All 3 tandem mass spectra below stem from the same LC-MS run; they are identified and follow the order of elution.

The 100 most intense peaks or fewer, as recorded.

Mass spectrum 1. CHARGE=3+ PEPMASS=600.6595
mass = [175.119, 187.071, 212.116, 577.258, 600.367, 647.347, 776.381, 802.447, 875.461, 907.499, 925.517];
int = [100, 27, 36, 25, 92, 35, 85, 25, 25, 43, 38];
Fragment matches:
ion	m/z
y1 +R	175.119
y5	647.347
y6 +E	776.381
y7 +V	875.461
b2 +EG	187.071
b8	925.517
b8-H2O	907.499
Possible peptides:
* EGLNLRLEVEEQSKR (90%)
Theoretical neutral mass: 1798.9537 Da; Order taken from the database: E1-G2, L3-E8, E11-K14

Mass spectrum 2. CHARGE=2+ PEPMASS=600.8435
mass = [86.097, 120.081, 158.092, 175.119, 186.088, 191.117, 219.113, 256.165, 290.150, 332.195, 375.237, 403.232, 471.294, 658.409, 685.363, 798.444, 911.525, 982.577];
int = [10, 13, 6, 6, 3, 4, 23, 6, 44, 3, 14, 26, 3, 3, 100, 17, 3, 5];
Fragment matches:
ion	m/z
y1 +R	175.119
y7	685.363
y8 +I	798.444
y9 +L	911.525
y10 +A	982.577
b2 +FA	219.113
b3 +A	290.150
b4 +L	403.232
y1-NH3	158.092
a2	191.117
a4	375.237
int AAL	256.165
immonium L/I	86.097
immonium F	120.081
Possible peptides:
* FAALIPSGTPAR (90%)
Theoretical neutral mass: 1199.6663 Da; Order taken from the database: F1-A2, P6-A11

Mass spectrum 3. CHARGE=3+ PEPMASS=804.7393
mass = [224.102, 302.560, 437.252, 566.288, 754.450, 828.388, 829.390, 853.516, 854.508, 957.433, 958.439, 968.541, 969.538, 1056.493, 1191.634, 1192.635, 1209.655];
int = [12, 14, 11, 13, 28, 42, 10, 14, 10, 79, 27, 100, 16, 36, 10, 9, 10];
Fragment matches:
ion	m/z
y3 +YVR	437.252
y4 +E	566.288
y6 +FD	828.388
y7 +E	957.433
y8 +V	1056.493
b6	754.450
b7 +V	853.516
b8 +D	968.541
b11 +PGS	1209.655
b11-H2O	1191.634
y6 isotope	829.390
y7 isotope	958.439
b8 isotope	969.538
b11-H2O isotope	1192.635
Possible peptides:
* ERIELLVDPGSFVEFDEYVR (90%)
Theoretical neutral mass: 2411.2009 Da; Order taken from the database: E1-L6, P9-S11, F15-D16, Y18-R20

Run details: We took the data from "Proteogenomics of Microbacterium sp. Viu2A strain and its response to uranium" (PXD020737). This sample is of Microbacterium sp. origin. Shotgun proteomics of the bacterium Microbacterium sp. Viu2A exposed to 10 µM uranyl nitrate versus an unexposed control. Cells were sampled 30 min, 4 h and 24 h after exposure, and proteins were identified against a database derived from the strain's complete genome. Conditions of this sample: strain: Viu2A. Digest: trypsin. Spectra from Q Exactive HF.